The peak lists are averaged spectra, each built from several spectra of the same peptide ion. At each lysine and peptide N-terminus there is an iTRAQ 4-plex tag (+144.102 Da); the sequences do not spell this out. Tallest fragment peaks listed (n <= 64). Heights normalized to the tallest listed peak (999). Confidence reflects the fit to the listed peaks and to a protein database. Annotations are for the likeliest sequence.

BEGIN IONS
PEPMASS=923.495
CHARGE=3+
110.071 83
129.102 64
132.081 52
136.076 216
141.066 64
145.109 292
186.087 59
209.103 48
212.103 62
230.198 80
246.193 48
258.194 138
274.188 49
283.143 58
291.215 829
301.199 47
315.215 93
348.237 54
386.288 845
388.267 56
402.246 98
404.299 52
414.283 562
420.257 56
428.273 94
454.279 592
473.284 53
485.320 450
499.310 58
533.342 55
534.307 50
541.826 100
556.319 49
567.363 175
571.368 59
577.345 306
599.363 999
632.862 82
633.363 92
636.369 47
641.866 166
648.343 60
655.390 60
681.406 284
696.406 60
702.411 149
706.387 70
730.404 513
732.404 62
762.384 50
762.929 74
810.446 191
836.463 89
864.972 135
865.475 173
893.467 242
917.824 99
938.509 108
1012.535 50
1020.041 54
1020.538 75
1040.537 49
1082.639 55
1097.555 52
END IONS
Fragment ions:
| m/z | ion |
|---|---|
| 291.215 | y1 +K |
| 454.279 | y2 +Y |
| 567.363 | y3 +L |
| 681.406 | y4 +N |
| 810.446 | y5 +E |
| 1082.639 | y6 +K |
| 541.826 | y6(2+) |
| 577.345 | y7(2+) +A |
| 641.866 | y8(2+) +E |
| 706.387 | y9(2+) +E |
| 762.929 | y10(2+) +L |
| 836.463 | y11(2+) +F |
| 864.972 | y12(2+) +G |
| 938.509 | y13(2+) +F |
| 1020.041 | y14(2+) +Y |
| 258.194 | b1 +L |
| 315.215 | b2 +G |
| 414.283 | b3 +V |
| 485.320 | b4 +A |
| 599.363 | b5 +N |
| 730.404 | b6 +M |
| 893.467 | b7 +Y |
| 1040.537 | b8 +F |
| 1097.555 | b9 +G |
| 274.188 | y1-NH3 |
| 632.862 | y8-H2O(2+) |
| 230.198 | a1 |
| 386.288 | a3 |
| 571.368 | a5 |
| 702.411 | a6 |
| 865.475 | a7 |
| 1012.535 | a8 |
| 917.824 | parent-NH3(3+) |
| 186.087 | int(AN) |
| 402.246 | int(KE) |
| 473.284 | int(EAK) |
| 136.076 | immonium Y |
| 145.109 | whole tag |
| 633.363 | y8-H2O(2+)+i |
| 1020.538 | y14(2+)+i |
Assignment: LGVANMYFGFLEEAKENLYK (prob. 0.99)
Chemical formula: C121[13C]9H198N27[15N]3O34S
Calculated mass: 2767.4620 Da
Protein's organism: Plasmodium falciparum

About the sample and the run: The sample is from Plasmodium falciparum. Which fragmentation method? HCD.